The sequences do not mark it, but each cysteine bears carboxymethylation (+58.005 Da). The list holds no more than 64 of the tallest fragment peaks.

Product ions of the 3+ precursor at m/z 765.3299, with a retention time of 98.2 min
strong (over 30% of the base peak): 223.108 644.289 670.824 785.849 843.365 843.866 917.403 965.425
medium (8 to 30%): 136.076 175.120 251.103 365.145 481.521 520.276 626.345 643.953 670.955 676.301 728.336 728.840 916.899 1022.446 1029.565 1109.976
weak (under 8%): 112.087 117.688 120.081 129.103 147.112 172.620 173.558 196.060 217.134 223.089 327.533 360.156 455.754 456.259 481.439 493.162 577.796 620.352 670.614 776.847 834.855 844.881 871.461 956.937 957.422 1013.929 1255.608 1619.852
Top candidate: SYNPFDDDGEDEGARPAPWR (99%)
Mods: none | Explained intensity: 82% | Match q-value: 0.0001 | Protein: Synaptosomal-associated protein 29 (SNAP29, O95721) | Protein positions: 7-26 | Protein's organism: Homo sapiens | Measured neutral mass: 2292.968 Da | Stretches of unproven order: S1-Y2, G9-E10, G13-R15, P16-W19
Assignments:
m/z 112.087: imm R-NH3
m/z 120.081: imm F
m/z 136.076: imm Y
m/z 175.120: y1
m/z 223.108: a2
m/z 251.103: b2
m/z 360.156: int PFD
m/z 365.145: b3
m/z 455.754: y8++
m/z 493.162: int FDDD
m/z 520.276: y9++
m/z 577.796: y10++
m/z 626.345: y5
m/z 643.953: y17+++
m/z 644.289: y17+++ isotope
m/z 670.824: y12++
m/z 728.336: y13++
m/z 728.840: y13++ isotope
m/z 776.847: y14-H2O++
m/z 785.849: y14++
m/z 834.855: y15-NH3++
m/z 843.365: y15++
m/z 843.866: y15++ isotope
m/z 916.899: y16++
m/z 917.403: y16++ isotope
m/z 965.425: y17++
m/z 1013.929: y18-NH3++
m/z 1022.446: y18++

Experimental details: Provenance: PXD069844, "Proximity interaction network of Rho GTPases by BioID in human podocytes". Derived from Homo sapiens. Experimental condition: material: immortalized podocytes, streptavidin pulldown; treatment: BioID bait Rac1; genotype: wild type. The proteins were cleaved with trypsin. Note that the instrument was Orbitrap Fusion.